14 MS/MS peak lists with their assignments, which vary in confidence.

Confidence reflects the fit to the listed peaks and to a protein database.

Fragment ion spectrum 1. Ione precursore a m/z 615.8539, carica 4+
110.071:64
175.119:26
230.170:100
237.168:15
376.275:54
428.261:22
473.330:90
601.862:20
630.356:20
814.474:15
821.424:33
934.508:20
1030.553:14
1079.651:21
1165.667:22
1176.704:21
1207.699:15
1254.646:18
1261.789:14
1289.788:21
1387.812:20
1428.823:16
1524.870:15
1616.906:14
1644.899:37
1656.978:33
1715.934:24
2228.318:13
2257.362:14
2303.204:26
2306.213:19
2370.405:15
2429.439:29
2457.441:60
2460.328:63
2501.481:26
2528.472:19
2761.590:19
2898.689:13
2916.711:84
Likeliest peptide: [+229.1629]-YLK[+229.1629]SEPIPESNDGPVK[+229.1629]
Probability correct: 55%
Runners-up: [+229.1629]-YLK[+229.1629]SEPIPESNDGVPK[+229.1629] - 30%
The order of two neighbouring residues is in doubt.
Labelled peaks, taking the likeliest candidate:
110.071:64 "none"
175.119:26 "none"
230.170:100 "intact tag"
237.168:15 "none"
376.275:54 "y1"
428.261:22 "none"
473.330:90 "none"
601.862:20 "none"
630.356:20 "none"
814.474:15 "none"
821.424:33 "none"
934.508:20 "none"
1030.553:14 "none"
1079.651:21 "b5"
1165.667:22 "none"
1176.704:21 "b6"
1207.699:15 "none"
1254.646:18 "none"
1261.789:14 "a7"
1289.788:21 "b7"
1387.812:20 "none"
1428.823:16 "none"
1524.870:15 "none"
1616.906:14 "none"
1644.899:37 "none"
1656.978:33 "none"
1715.934:24 "none"
2228.318:13 "none"
2257.362:14 "none"
2303.204:26 "none"
2306.213:19 "none"
2370.405:15 "none"
2429.439:29 "none"
2457.441:60 "none"
2460.328:63 "none"
2501.481:26 "none"
2528.472:19 "none"
2761.590:19 "none"
2898.689:13 "none"
2916.711:84 "none"

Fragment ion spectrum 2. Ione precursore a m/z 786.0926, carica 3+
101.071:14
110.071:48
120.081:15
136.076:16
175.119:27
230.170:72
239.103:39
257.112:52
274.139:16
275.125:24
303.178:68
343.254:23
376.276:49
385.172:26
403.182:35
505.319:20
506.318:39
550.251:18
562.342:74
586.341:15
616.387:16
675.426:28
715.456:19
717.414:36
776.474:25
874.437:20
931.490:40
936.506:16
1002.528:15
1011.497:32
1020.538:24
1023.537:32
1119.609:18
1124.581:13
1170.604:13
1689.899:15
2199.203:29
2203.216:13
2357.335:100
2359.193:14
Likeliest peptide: [+229.1629]-LYPNMTAVLLHNTQLDQR
Probability correct: 99%
Runners-up: none in contention
Monoisotopic mass: 2355.2572 Da
Order not fixed by the main ion series: P3-N4, M5-A7, N12-D16
Labelled peaks:
101.071:14 "imm Q"
110.071:48 "imm H"
120.081:15 "none"
136.076:16 "imm Y"
175.119:27 "y1"
230.170:72 "intact tag"
239.103:39 "none"
257.112:52 "none"
274.139:16 "none"
275.125:24 "none"
303.178:68 "y2"
343.254:23 "b1"
376.276:49 "none"
385.172:26 "none"
403.182:35 "none"
505.319:20 "none"
506.318:39 "b2"
550.251:18 "none"
562.342:74 "none"
586.341:15 "none"
616.387:16 "none"
675.426:28 "none"
715.456:19 "none"
717.414:36 "b4"
776.474:25 "none"
874.437:20 "y7"
931.490:40 "b6-H2O"
936.506:16 "none"
1002.528:15 "b7-H2O"
1011.497:32 "y8"
1020.538:24 "b7"
1023.537:32 "none"
1119.609:18 "b8"
1124.581:13 "y9"
1170.604:13 "none"
1689.899:15 "none"
2199.203:29 "none"
2203.216:13 "none"
2357.335:100 "none"
2359.193:14 "none"

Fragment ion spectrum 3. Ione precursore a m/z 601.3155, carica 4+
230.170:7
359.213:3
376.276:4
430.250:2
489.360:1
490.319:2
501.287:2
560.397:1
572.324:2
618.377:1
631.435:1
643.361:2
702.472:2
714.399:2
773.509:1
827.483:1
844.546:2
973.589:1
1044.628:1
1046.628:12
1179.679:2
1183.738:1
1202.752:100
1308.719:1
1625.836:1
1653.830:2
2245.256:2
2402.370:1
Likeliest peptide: [+229.1629]-GSFETAK[+229.1629]EC[+57.0215]GQMQNK[+229.1629]
Probability correct: 90%
Runners-up: none in contention
Monoisotopic mass: 2401.2339 Da
Order not fixed by the main ion series: G1-K7, C9-Q11
Labelled peaks:
230.170:7 "intact tag"
359.213:3 "none"
376.276:4 "y1"
430.250:2 "none"
489.360:1 "none"
490.319:2 "y2"
501.287:2 "none"
560.397:1 "none"
572.324:2 "none"
618.377:1 "y3"
631.435:1 "none"
643.361:2 "none"
702.472:2 "none"
714.399:2 "none"
773.509:1 "none"
827.483:1 "none"
844.546:2 "none"
973.589:1 "none"
1044.628:1 "none"
1046.628:12 "none"
1179.679:2 "b7"
1183.738:1 "none"
1202.752:100 "none"
1308.719:1 "b8"
1625.836:1 "a11"
1653.830:2 "b11"
2245.256:2 "none"
2402.370:1 "none"

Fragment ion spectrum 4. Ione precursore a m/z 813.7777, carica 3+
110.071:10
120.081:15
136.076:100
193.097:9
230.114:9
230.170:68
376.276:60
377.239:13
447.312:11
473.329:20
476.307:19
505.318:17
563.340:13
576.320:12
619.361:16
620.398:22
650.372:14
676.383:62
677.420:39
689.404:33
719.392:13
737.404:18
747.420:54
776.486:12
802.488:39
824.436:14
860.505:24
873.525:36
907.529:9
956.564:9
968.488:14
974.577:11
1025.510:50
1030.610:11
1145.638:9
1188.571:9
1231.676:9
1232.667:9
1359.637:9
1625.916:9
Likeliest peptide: [+229.1629]-STASLLATQESDVMVGPFK[+229.1629]
Probability correct: 98%
Runners-up: none in contention
Monoisotopic mass: 2438.3133 Da
Order not fixed by the main ion series: S1-S4, Q9-E10, S11-V13, P17-F18
Labelled peaks:
110.071:10 "none"
120.081:15 "imm F"
136.076:100 "none"
193.097:9 "none"
230.114:9 "none"
230.170:68 "intact tag"
376.276:60 "y1"
377.239:13 "none"
447.312:11 "none"
473.329:20 "none"
476.307:19 "none"
505.318:17 "none"
563.340:13 "none"
576.320:12 "b4"
619.361:16 "none"
620.398:22 "y3"
650.372:14 "none"
676.383:62 "none"
677.420:39 "y4"
689.404:33 "b5"
719.392:13 "none"
737.404:18 "none"
747.420:54 "none"
776.486:12 "y5"
802.488:39 "b6"
824.436:14 "none"
860.505:24 "none"
873.525:36 "b7"
907.529:9 "y6"
956.564:9 "b8-H2O"
968.488:14 "none"
974.577:11 "b8"
1025.510:50 "none"
1030.610:11 "none"
1145.638:9 "none"
1188.571:9 "none"
1231.676:9 "b10"
1232.667:9 "none"
1359.637:9 "none"
1625.916:9 "none"

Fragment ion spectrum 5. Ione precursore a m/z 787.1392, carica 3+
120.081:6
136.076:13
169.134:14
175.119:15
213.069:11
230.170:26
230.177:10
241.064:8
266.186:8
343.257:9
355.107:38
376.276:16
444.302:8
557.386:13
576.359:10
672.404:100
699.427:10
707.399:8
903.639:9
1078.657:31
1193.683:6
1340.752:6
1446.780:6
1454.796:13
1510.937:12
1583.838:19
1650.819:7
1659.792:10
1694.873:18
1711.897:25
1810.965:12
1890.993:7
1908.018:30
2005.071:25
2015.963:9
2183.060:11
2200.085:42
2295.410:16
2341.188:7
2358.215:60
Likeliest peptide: [+229.1629]-TLLPMPGVM[+15.9949]VGDIGK[+229.1629]K[+229.1629]
Probability correct: 45%
Runners-up: [+229.1629]-TLLPM[+15.9949]PGVMVGDIGK[+229.1629]K[+229.1629] - 40%
The fragments leave the site open.
Labelled peaks, taking the likeliest candidate:
120.081:6 "none"
136.076:13 "none"
169.134:14 "none"
175.119:15 "none"
213.069:11 "none"
230.170:26 "intact tag"
230.177:10 "none"
241.064:8 "none"
266.186:8 "none"
343.257:9 "none"
355.107:38 "none"
376.276:16 "y1"
444.302:8 "b2"
557.386:13 "b3"
576.359:10 "none"
672.404:100 "none"
699.427:10 "none"
707.399:8 "none"
903.639:9 "y4"
1078.657:31 "none"
1193.683:6 "none"
1340.752:6 "none"
1446.780:6 "none"
1454.796:13 "none"
1510.937:12 "y11-CH4SO"
1583.838:19 "none"
1650.819:7 "none"
1659.792:10 "none"
1694.873:18 "none"
1711.897:25 "none"
1810.965:12 "none"
1890.993:7 "none"
1908.018:30 "none"
2005.071:25 "none"
2015.963:9 "none"
2183.060:11 "none"
2200.085:42 "none"
2295.410:16 "none"
2341.188:7 "none"
2358.215:60 "none"

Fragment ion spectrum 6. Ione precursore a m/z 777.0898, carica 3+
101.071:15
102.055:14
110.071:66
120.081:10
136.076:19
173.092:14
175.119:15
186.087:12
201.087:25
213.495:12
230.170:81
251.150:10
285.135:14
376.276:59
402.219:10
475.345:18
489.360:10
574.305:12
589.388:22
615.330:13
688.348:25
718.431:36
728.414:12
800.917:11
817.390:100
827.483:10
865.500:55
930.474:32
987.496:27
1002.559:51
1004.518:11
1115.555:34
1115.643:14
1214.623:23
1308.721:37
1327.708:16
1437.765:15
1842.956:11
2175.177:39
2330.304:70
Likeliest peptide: [+229.1629]-GDTANEIGQVLHFENVK[+229.1629]
Probability correct: 99%
Runners-up: none in contention
Monoisotopic mass: 2328.2480 Da
Order not fixed by the main ion series: G1-D2, T3-A4
Labelled peaks:
101.071:15 "imm Q"
102.055:14 "imm E"
110.071:66 "imm H"
120.081:10 "imm F"
136.076:19 "none"
173.092:14 "int. TA"
175.119:15 "none"
186.087:12 "int. AN"
201.087:25 "none"
213.495:12 "none"
230.170:81 "intact tag"
251.150:10 "int. LH"
285.135:14 "int. HF"
376.276:59 "y1"
402.219:10 "b2"
475.345:18 "y2"
489.360:10 "none"
574.305:12 "b4"
589.388:22 "y3"
615.330:13 "none"
688.348:25 "b5"
718.431:36 "y4"
728.414:12 "none"
800.917:11 "none"
817.390:100 "b6"
827.483:10 "none"
865.500:55 "y5"
930.474:32 "b7"
987.496:27 "b8"
1002.559:51 "y6"
1004.518:11 "none"
1115.555:34 "b9"
1115.643:14 "y7"
1214.623:23 "b10"
1308.721:37 "none"
1327.708:16 "b11"
1437.765:15 "none"
1842.956:11 "none"
2175.177:39 "none"
2330.304:70 "none"

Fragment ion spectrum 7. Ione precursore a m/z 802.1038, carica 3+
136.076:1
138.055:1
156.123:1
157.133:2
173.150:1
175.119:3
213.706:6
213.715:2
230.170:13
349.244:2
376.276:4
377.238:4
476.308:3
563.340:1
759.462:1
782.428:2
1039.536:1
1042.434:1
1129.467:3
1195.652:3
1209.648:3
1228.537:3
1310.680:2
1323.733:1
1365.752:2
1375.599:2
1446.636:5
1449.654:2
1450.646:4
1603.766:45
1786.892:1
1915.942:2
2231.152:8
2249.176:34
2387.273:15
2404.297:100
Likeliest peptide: [+229.1629]-YSQK[+229.1629]EDRYEEEIK[+229.1629]
Probability correct: 90%
Runners-up: none in contention
Monoisotopic mass: 2403.2890 Da
Order not fixed by the main ion series: Y1-E5, Y8-E10
Labelled peaks:
136.076:1 "imm Y"
138.055:1 "none"
156.123:1 "none"
157.133:2 "none"
173.150:1 "none"
175.119:3 "none"
213.706:6 "none"
213.715:2 "none"
230.170:13 "intact tag"
349.244:2 "none"
376.276:4 "y1"
377.238:4 "none"
476.308:3 "none"
563.340:1 "none"
759.462:1 "none"
782.428:2 "none"
1039.536:1 "none"
1042.434:1 "none"
1129.467:3 "none"
1195.652:3 "y7"
1209.648:3 "b6"
1228.537:3 "none"
1310.680:2 "y8"
1323.733:1 "none"
1365.752:2 "b7"
1375.599:2 "none"
1446.636:5 "none"
1449.654:2 "none"
1450.646:4 "none"
1603.766:45 "none"
1786.892:1 "b10"
1915.942:2 "b11"
2231.152:8 "none"
2249.176:34 "none"
2387.273:15 "none"
2404.297:100 "precursor"

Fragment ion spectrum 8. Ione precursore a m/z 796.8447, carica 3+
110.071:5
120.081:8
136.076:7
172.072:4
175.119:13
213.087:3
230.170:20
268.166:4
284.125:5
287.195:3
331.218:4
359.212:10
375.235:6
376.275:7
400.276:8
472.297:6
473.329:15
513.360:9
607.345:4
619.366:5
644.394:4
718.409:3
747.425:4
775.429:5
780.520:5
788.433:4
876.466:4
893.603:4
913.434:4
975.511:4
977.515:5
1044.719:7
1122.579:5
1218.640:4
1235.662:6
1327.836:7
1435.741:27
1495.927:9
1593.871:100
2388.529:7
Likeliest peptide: [+229.1629]-GLLPGLLPAPADK[+229.1629]LTPK[+229.1629]
Probability correct: 99%
Runners-up: none in contention
Monoisotopic mass: 2387.5124 Da
Order not fixed by the main ion series: P4-L6, P8-A9, P10-D12, K13-T15
Labelled peaks:
110.071:5 "none"
120.081:8 "none"
136.076:7 "none"
172.072:4 "none"
175.119:13 "none"
213.087:3 "none"
230.170:20 "intact tag"
268.166:4 "int. LPG"
284.125:5 "int. PAD"
287.195:3 "b1"
331.218:4 "none"
359.212:10 "none"
375.235:6 "none"
376.275:7 "y1"
400.276:8 "b2"
472.297:6 "none"
473.329:15 "y2"
513.360:9 "b3"
607.345:4 "none"
619.366:5 "none"
644.394:4 "none"
718.409:3 "none"
747.425:4 "none"
775.429:5 "none"
780.520:5 "b6"
788.433:4 "none"
876.466:4 "none"
893.603:4 "b7"
913.434:4 "none"
975.511:4 "none"
977.515:5 "none"
1044.719:7 "y5"
1122.579:5 "none"
1218.640:4 "none"
1235.662:6 "none"
1327.836:7 "y8"
1435.741:27 "none"
1495.927:9 "y10"
1593.871:100 "none"
2388.529:7 "precursor"

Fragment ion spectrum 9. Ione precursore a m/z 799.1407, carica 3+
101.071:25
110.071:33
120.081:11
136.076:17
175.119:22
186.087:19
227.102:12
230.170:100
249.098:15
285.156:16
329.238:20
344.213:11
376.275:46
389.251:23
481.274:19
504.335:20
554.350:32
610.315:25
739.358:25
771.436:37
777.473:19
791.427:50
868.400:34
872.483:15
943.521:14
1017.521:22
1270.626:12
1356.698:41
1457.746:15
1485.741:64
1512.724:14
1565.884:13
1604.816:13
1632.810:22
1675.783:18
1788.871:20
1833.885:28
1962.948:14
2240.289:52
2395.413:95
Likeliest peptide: [+229.1629]-GPLGPNWK[+229.1629]QELVNQK[+229.1629]
Probability correct: 90%
Runners-up: none in contention
Monoisotopic mass: 2394.3992 Da
Order not fixed by the main ion series: G1-G4, P5-E10, L11-N13
Labelled peaks:
101.071:25 "imm Q"
110.071:33 "none"
120.081:11 "none"
136.076:17 "none"
175.119:22 "none"
186.087:19 "none"
227.102:12 "none"
230.170:100 "intact tag"
249.098:15 "none"
285.156:16 "none"
329.238:20 "none"
344.213:11 "none"
376.275:46 "y1"
389.251:23 "none"
481.274:19 "none"
504.335:20 "y2"
554.350:32 "b4"
610.315:25 "none"
739.358:25 "none"
771.436:37 "none"
777.473:19 "none"
791.427:50 "none"
868.400:34 "none"
872.483:15 "none"
943.521:14 "none"
1017.521:22 "none"
1270.626:12 "none"
1356.698:41 "none"
1457.746:15 "none"
1485.741:64 "none"
1512.724:14 "none"
1565.884:13 "b10"
1604.816:13 "none"
1632.810:22 "none"
1675.783:18 "none"
1788.871:20 "none"
1833.885:28 "none"
1962.948:14 "none"
2240.289:52 "none"
2395.413:95 "precursor"

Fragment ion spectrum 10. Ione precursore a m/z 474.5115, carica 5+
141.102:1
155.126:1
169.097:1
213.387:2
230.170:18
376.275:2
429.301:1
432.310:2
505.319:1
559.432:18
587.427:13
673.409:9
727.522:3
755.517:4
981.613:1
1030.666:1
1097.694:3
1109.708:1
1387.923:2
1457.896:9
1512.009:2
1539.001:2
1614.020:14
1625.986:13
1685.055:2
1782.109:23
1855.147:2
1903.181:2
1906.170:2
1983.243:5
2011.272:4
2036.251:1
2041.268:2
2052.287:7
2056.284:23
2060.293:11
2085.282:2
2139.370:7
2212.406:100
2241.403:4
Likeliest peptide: [+229.1629]-K[+229.1629]PAPEK[+229.1629]K[+229.1629]PAEK[+229.1629]
Probability correct: 99%
Runners-up: none in contention
Monoisotopic mass: 2367.5228 Da
Order not fixed by the main ion series: P4-E5, P8-A9
Labelled peaks:
141.102:1 "none"
155.126:1 "none"
169.097:1 "none"
213.387:2 "none"
230.170:18 "intact tag"
376.275:2 "y1"
429.301:1 "none"
432.310:2 "none"
505.319:1 "y2"
559.432:18 "a1"
587.427:13 "b1"
673.409:9 "y4"
727.522:3 "a3"
755.517:4 "b3"
981.613:1 "b5"
1030.666:1 "y5"
1097.694:3 "none"
1109.708:1 "int. PAPEK[+229.1629]K[+229.1629]"
1387.923:2 "y6"
1457.896:9 "none"
1512.009:2 "none"
1539.001:2 "none"
1614.020:14 "y8"
1625.986:13 "none"
1685.055:2 "y9"
1782.109:23 "y10"
1855.147:2 "none"
1903.181:2 "none"
1906.170:2 "none"
1983.243:5 "none"
2011.272:4 "none"
2036.251:1 "none"
2041.268:2 "none"
2052.287:7 "none"
2056.284:23 "none"
2060.293:11 "none"
2085.282:2 "none"
2139.370:7 "none"
2212.406:100 "none"
2241.403:4 "none"

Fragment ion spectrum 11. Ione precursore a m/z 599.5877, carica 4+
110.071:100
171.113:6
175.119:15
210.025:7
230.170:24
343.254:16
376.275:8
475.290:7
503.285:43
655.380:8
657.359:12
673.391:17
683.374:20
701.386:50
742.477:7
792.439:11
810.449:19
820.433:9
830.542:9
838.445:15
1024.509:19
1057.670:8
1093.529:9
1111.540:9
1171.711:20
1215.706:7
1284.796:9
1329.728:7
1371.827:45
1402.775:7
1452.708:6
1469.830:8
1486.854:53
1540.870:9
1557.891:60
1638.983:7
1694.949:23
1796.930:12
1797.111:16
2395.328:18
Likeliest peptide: [+229.1629]-LC[+57.0215]PTHADSLNNLANIK[+229.1629]R
Probability correct: 99%
Runners-up: none in contention
Monoisotopic mass: 2394.3207 Da
Order not fixed by the main ion series: P3-T4, A13-K16
Labelled peaks:
110.071:100 "imm H"
171.113:6 "none"
175.119:15 "y1"
210.025:7 "none"
230.170:24 "intact tag"
343.254:16 "b1"
376.275:8 "none"
475.290:7 "a2"
503.285:43 "b2"
655.380:8 "none"
657.359:12 "none"
673.391:17 "a4"
683.374:20 "b4-H2O"
701.386:50 "b4"
742.477:7 "y4-NH3"
792.439:11 "none"
810.449:19 "a5"
820.433:9 "b5-H2O"
830.542:9 "y5"
838.445:15 "b5"
1024.509:19 "b7"
1057.670:8 "y7"
1093.529:9 "b8-H2O"
1111.540:9 "b8"
1171.711:20 "y8"
1215.706:7 "none"
1284.796:9 "y9"
1329.728:7 "none"
1371.827:45 "y10"
1402.775:7 "none"
1452.708:6 "b11"
1469.830:8 "y11-NH3"
1486.854:53 "y11"
1540.870:9 "y12-NH3"
1557.891:60 "y12"
1638.983:7 "none"
1694.949:23 "y13"
1796.930:12 "none"
1797.111:16 "none"
2395.328:18 "precursor"

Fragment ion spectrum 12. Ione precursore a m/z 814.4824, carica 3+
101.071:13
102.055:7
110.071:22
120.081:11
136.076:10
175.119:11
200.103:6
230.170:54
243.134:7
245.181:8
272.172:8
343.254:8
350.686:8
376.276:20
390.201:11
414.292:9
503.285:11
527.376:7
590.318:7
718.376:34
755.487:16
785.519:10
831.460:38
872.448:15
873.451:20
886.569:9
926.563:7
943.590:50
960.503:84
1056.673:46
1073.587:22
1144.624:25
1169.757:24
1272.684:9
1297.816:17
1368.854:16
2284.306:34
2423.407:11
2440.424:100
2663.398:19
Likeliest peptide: [+229.1629]-C[+57.0215]ISQLELAQLIGTGVK[+229.1629]PR
Probability correct: 99%
Runners-up: none in contention
Monoisotopic mass: 2440.4241 Da
Order not fixed by the main ion series: G14-K16
Labelled peaks:
101.071:13 "imm Q"
102.055:7 "imm E"
110.071:22 "none"
120.081:11 "none"
136.076:10 "none"
175.119:11 "y1"
200.103:6 "int. AQ"
230.170:54 "intact tag"
243.134:7 "int. LE"
245.181:8 "none"
272.172:8 "y2"
343.254:8 "none"
350.686:8 "none"
376.276:20 "none"
390.201:11 "b1"
414.292:9 "none"
503.285:11 "b2"
527.376:7 "none"
590.318:7 "b3"
718.376:34 "b4"
755.487:16 "none"
785.519:10 "y5"
831.460:38 "b5"
872.448:15 "none"
873.451:20 "none"
886.569:9 "y6"
926.563:7 "y15++"
943.590:50 "y7"
960.503:84 "b6"
1056.673:46 "y8"
1073.587:22 "b7"
1144.624:25 "b8"
1169.757:24 "y9"
1272.684:9 "b9"
1297.816:17 "y10"
1368.854:16 "y11"
2284.306:34 "none"
2423.407:11 "none"
2440.424:100 "none"
2663.398:19 "none"

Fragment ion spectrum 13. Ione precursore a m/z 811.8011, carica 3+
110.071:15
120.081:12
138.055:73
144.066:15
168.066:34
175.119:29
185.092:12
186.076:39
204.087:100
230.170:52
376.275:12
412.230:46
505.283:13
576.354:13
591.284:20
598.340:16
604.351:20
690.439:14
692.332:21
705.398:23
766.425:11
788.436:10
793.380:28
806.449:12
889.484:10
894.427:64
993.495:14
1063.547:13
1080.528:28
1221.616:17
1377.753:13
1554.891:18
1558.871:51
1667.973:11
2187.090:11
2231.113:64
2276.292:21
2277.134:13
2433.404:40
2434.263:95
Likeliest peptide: [+229.1629]-GPVDTK[+229.1629]PSNSLIPFLSFR
Probability correct: 90%
Runners-up: none in contention
Monoisotopic mass: 2432.3833 Da
Order not fixed by the main ion series: G1-D4, T5-K6, P7-L11, P13-F17
Labelled peaks:
110.071:15 "none"
120.081:12 "imm F"
138.055:73 "none"
144.066:15 "none"
168.066:34 "none"
175.119:29 "y1"
185.092:12 "none"
186.076:39 "none"
204.087:100 "none"
230.170:52 "intact tag"
376.275:12 "none"
412.230:46 "none"
505.283:13 "none"
576.354:13 "none"
591.284:20 "none"
598.340:16 "b4"
604.351:20 "none"
690.439:14 "none"
692.332:21 "none"
705.398:23 "none"
766.425:11 "y6"
788.436:10 "none"
793.380:28 "none"
806.449:12 "none"
889.484:10 "none"
894.427:64 "none"
993.495:14 "none"
1063.547:13 "none"
1080.528:28 "none"
1221.616:17 "none"
1377.753:13 "y12"
1554.891:18 "b11"
1558.871:51 "none"
1667.973:11 "b12"
2187.090:11 "none"
2231.113:64 "none"
2276.292:21 "none"
2277.134:13 "none"
2433.404:40 "precursor"
2434.263:95 "none"

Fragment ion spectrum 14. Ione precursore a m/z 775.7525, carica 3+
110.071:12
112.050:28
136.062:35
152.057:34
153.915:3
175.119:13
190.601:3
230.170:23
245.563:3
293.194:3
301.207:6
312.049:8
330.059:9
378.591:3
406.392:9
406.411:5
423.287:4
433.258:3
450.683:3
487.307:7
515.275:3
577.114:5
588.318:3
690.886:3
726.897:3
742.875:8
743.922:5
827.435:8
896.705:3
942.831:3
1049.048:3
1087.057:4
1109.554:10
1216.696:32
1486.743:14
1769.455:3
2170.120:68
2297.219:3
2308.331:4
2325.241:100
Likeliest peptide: [+229.1629]-ASVK[+229.1629]EQDYLC[+57.0215]HVYVR
Probability correct: 90%
Runners-up: none in contention
Monoisotopic mass: 2324.2353 Da
Order not fixed by the main ion series: S2-V3, K4-D7, Y8-V14
Labelled peaks:
110.071:12 "imm H"
112.050:28 "none"
136.062:35 "none"
152.057:34 "none"
153.915:3 "none"
175.119:13 "y1"
190.601:3 "none"
230.170:23 "intact tag"
245.563:3 "none"
293.194:3 "none"
301.207:6 "b1"
312.049:8 "none"
330.059:9 "none"
378.591:3 "none"
406.392:9 "none"
406.411:5 "none"
423.287:4 "none"
433.258:3 "none"
450.683:3 "none"
487.307:7 "b3"
515.275:3 "none"
577.114:5 "none"
588.318:3 "none"
690.886:3 "none"
726.897:3 "none"
742.875:8 "none"
743.922:5 "none"
827.435:8 "none"
896.705:3 "none"
942.831:3 "none"
1049.048:3 "none"
1087.057:4 "none"
1109.554:10 "y8"
1216.696:32 "b7"
1486.743:14 "none"
1769.455:3 "none"
2170.120:68 "none"
2297.219:3 "none"
2308.331:4 "none"
2325.241:100 "precursor"

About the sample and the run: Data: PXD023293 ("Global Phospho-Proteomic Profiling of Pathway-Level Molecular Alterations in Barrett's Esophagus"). Origin (species): Homo sapiens. Proteolysis: trypsin. Recorded on Q Exactive HF-X. Charge deconvolution was applied to those fragments whose charge was readable.